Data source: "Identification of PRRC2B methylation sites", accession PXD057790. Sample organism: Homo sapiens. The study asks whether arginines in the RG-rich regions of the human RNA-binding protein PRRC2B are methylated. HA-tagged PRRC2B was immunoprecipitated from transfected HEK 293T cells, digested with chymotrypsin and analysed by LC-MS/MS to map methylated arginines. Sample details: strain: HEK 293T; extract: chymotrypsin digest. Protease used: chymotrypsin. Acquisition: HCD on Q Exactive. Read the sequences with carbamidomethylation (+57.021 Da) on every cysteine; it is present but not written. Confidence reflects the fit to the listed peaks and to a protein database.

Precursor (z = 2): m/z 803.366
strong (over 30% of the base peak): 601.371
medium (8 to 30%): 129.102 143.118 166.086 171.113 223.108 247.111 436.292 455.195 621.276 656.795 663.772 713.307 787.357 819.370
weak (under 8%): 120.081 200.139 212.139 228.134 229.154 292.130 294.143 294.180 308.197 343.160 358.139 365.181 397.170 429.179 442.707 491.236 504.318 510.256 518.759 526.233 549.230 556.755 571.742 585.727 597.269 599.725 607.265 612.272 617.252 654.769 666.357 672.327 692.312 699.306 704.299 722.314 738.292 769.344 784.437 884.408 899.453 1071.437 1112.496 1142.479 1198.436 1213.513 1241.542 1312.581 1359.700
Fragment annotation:
m/z 166.086: y1 +F
m/z 223.108: y2 +G
m/z 294.143: y3 +A
m/z 365.181: y4 +A
m/z 722.314: y7 +PME
m/z 819.370: y8 +P
m/z 171.113: b2 +VA
m/z 228.134: b3 +G
m/z 343.160: b4 +D
m/z 672.327: b7 +SKN
m/z 787.357: b8 +D
m/z 884.408: b9 +P
m/z 442.707: b9++
m/z 491.236: b10++ +P
m/z 1112.496: b11 +M
m/z 556.755: b11++
m/z 1241.542: b12 +E
m/z 621.276: b12++
m/z 1312.581: b13 +A
m/z 656.795: b13++
m/z 692.312: b14++ +A
m/z 704.299: y7-H2O
m/z 769.344: b8-H2O
m/z 612.272: b12-H2O++
m/z 143.118: a2
m/z 200.139: a3
m/z 358.139: internal-PME
m/z 429.179: internal-PMEA
m/z 455.195: internal-PPME
m/z 526.233: internal-PPMEA
m/z 597.269: internal-PPMEAA
m/z 120.081: imm(F)
Best hit: VAGDSKNDPPMEAAGF, 99%
Molecular formula: C68H104N18O25S
Monoisotopic mass: 1604.7141 Da
Intensity explained: 48%
Bonds covered: 12 of 15
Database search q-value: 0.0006
Peptide ends: one end was not made by the enzyme
Order not shown by the fragments: V1-A2, S5-N7